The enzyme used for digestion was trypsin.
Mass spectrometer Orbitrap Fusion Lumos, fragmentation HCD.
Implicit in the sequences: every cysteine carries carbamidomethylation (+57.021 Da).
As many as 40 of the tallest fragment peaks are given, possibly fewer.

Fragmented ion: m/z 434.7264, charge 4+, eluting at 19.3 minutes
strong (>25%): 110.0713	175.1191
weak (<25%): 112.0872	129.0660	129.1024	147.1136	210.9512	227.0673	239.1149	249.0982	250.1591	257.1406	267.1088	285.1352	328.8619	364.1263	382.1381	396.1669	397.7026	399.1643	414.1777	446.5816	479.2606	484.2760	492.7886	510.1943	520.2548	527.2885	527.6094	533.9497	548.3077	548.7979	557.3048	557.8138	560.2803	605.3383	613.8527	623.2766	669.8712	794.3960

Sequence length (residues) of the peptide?
Length: 14 residues.

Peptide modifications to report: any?
No, nothing to report.

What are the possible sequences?
- HEDQLEVTREPARR, 99%

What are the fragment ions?
175.1191 [y(1)]; 250.1591 [y(4) 2+]; 492.7886 [y(8) 2+]; 328.8619 [y(8) 3+]; 557.3048 [y(9) 2+]; 613.8527 [y(10) 2+]; 267.1088 [b(2)]; 382.1381 [b(3)]; 510.1943 [b(4)]; 623.2766 [b(5)]; 484.2760 [y(8)-NH3 2+]; 548.3077 [y(9)-H2O 2+]; 548.7979 [y(9)-NH3 2+]; 605.3383 [y(10)-NH3 2+]; 249.0982 [b(2)-H2O]; 364.1263 [b(3)-H2O]; 239.1149 [a(2)]; 110.0713 [H immonium]; 112.0872 [R-NH3 immonium]

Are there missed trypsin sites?
2 left uncut: after R9 and R13.

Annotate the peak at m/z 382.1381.
It is b(3) at m/z 382.1381: the first 3 residues (HED), charge 1+.

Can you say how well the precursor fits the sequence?
Theoretical m/z 434.7263; mass error +0.2 ppm.